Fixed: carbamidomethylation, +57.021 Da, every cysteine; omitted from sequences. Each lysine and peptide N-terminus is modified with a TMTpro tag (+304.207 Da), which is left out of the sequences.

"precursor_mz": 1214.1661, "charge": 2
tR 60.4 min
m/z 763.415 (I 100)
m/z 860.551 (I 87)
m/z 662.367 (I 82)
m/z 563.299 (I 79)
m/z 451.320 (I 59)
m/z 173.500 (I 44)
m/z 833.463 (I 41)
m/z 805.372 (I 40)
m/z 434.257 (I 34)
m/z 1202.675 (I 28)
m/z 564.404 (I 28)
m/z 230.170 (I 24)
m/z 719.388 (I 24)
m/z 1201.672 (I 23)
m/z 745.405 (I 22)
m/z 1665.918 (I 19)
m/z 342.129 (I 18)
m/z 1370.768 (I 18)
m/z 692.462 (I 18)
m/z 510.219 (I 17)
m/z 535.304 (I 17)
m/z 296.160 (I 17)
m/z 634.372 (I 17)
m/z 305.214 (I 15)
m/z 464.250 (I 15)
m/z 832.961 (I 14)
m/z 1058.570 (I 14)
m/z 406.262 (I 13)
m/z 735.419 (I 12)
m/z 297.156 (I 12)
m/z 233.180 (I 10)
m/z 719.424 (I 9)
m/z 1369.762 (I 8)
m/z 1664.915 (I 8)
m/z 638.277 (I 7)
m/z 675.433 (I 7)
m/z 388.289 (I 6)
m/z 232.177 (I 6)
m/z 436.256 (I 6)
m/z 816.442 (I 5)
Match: EEVTPPTPAPEDPAQLK [confident, 99%]
Elemental formula: C96[13C]14H177N21[15N]4O35
Theoretical neutral mass: 2426.3190 Da
Error: -0.6 ppm
Protein: Protein LYRIC (Mtdh, Q9Z1W6)
Residues: 90-106
Observed mass: 2426.318 Da
Order not fixed by the main ion series: P5-T7, P8-A9, P10-D12, P13-A14
Peak labels: 296.160 int. TPP, 297.156 int. PAQ, 305.214 whole tag, 342.129 int. PED, 406.262 a1, 434.257 b1, 451.320 y1, 464.250 int. PPTPA, 510.219 int. PAPED, 535.304 a2, 563.299 b2, 564.404 y2, 634.372 a3, 638.277 int. PEDPAQ, 662.367 b3, 675.433 y3-NH3, 692.462 y3, 735.419 a4, 745.405 b4-H2O, 763.415 b4, 832.961 y13 2+, 860.551 y5, 1058.570 b7, 1201.672 y8, 1202.675 y8 iso1, 1369.762 y10, 1664.915 y13

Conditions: Taxon: Rattus norvegicus. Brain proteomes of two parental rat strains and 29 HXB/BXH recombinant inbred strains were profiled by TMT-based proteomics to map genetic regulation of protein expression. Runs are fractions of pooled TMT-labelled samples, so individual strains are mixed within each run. Sample conditions: material: whole brain. Proteolysis: trypsin. Mass spectrometer Orbitrap Fusion, fragmentation HCD.